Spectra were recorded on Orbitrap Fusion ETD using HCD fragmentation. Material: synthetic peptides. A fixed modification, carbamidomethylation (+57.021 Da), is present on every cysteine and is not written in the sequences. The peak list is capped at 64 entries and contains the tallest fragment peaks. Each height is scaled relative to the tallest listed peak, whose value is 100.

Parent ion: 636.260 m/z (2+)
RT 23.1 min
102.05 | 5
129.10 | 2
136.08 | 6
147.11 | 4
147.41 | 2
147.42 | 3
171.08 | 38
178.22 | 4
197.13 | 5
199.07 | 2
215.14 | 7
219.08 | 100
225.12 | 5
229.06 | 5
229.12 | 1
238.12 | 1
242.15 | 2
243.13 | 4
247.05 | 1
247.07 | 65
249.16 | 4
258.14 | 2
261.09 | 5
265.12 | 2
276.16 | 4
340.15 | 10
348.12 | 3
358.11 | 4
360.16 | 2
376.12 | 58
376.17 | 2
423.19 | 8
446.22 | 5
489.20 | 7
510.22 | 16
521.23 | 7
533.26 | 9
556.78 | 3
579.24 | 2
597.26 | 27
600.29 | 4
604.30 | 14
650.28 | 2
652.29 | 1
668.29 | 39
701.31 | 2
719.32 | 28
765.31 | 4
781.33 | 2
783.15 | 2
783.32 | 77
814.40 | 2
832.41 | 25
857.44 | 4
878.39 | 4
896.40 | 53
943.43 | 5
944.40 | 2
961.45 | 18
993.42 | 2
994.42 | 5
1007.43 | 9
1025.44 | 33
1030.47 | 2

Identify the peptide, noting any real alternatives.
DMELDASSM[+15.9949]EK
Confidence in the match: 99%

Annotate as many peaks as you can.
147.11 (y1), 276.16 (y2), 423.19 (y3), 510.22 (y4), 597.26 (y5), 668.29 (y6), 783.32 (y7), 896.40 (y8), 1025.44 (y9), 247.07 (b2), 376.12 (b3), 489.20 (b4), 129.10 (y1-H2O), 258.14 (y2-H2O), 446.22 (y4-CH4SO), 533.26 (y5-CH4SO), 579.24 (y5-H2O), 604.30 (y6-CH4SO), 650.28 (y6-H2O), 719.32 (y7-CH4SO), 765.31 (y7-H2O), 832.41 (y8-CH4SO), 878.39 (y8-H2O), 961.45 (y9-CH4SO), 1007.43 (y9-H2O), 229.06 (b2-H2O), 358.11 (b3-H2O), 219.08 (a2), 348.12 (a3), 215.14 (int(EL-CO)), 225.12 (int(EL-H2O)), 229.12 (int(LD)), 243.13 (int(EL)), 261.09 (int(ME)), 102.05 (immonium E)